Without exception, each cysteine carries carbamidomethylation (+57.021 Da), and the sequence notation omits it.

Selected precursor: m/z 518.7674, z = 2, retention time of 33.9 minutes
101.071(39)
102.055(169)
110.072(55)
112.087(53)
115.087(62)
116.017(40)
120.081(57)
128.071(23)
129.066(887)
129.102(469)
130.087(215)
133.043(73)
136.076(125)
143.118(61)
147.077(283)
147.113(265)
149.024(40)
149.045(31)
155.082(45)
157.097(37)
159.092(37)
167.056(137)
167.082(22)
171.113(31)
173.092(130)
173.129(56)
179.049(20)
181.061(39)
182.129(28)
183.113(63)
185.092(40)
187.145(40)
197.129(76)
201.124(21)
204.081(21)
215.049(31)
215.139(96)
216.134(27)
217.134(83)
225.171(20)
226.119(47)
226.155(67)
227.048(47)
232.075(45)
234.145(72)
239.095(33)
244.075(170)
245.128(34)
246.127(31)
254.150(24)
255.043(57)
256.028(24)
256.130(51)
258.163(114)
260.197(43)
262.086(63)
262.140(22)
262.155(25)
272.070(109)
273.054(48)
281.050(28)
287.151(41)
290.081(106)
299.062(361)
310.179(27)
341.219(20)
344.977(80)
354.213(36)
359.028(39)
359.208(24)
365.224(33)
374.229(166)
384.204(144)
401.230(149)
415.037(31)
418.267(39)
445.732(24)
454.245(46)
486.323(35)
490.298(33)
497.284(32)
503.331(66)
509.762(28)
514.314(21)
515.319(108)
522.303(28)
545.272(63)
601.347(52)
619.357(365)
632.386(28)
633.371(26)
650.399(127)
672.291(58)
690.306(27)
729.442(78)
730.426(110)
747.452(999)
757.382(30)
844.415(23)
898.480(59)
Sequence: ECPFRISK
Reliability: confident, 99%
Other candidates: none found
Mods: only the fixed ones
Elemental formula: C45H73N13O13S
Precursor mass error: +3.0 ppm
Intensity explained: 41%
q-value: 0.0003
Protein: Serpin B5 (Serpinb5, P70124)
Position in protein: 182-189
Species: Mus musculus
Measured neutral mass: 1035.520 Da
Marked peaks: {"102.055": "a1", "112.087": "imm R-NH3", "120.081": "imm F", "129.102": "y1-H2O", "130.087": "y1-NH3", "133.043": "imm C(cam)", "147.113": "y1", "216.134": "y2-H2O", "234.145": "y2", "262.086": "a2", "272.070": "b2-H2O", "290.081": "b2", "365.224": "y6-H2O++", "374.229": "y6++", "401.230": "int(PFR)", "445.732": "y7-NH3++", "454.245": "y7++", "503.331": "y4", "509.762": "p-H2O++", "514.314": "int(PFRI)", "601.347": "int(PFRIS)", "632.386": "y5-H2O", "633.371": "y5-NH3", "650.399": "y5", "672.291": "b5-H2O", "690.306": "b5", "729.442": "y6-H2O", "730.426": "y6-NH3", "747.452": "y6"}

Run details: Material from Mus musculus was analysed. The sample: fraction: SAX fraction pH 11. Enzymatic digestion was performed using trypsin. Fragmented by HCD.